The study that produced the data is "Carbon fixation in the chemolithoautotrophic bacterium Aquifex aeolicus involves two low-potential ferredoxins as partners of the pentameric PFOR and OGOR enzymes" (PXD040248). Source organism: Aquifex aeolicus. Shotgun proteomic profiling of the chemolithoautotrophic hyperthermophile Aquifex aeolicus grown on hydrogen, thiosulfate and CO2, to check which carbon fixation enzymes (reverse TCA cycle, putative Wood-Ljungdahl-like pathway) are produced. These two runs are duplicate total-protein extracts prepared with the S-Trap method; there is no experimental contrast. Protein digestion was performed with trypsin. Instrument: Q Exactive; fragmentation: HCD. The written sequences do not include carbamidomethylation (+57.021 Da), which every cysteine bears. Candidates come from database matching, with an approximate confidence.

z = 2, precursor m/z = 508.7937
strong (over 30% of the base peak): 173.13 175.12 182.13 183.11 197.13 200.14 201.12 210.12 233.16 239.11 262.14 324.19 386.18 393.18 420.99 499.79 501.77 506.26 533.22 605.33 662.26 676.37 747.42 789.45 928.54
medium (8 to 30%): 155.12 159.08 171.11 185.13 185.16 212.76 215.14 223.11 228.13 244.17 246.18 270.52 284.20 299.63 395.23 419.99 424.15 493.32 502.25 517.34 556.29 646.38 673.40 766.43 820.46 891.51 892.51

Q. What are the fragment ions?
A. 262.14 y2; 393.18 y3; 506.26 y4; 605.33 y5; 676.37 y6; 789.45 y7; 395.23 y7++; 228.13 b2; 210.12 b2-H2O; 324.19 b3-NH3; 493.32 b5-H2O; 200.14 a2; 499.79 p-H2O++; 284.20 internal VLA

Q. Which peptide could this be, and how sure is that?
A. QVLAVLMDK
ID confidence: secure
Other possibilities: none found
Probable co-eluting peptide: THFM[+15.9949]EITETGLVK/3 at m/z 507.92, with 239.11 b2; 246.18 y2; 386.18 b3; 517.34 y5; 533.22 b4; 662.26 b5; 747.42 y7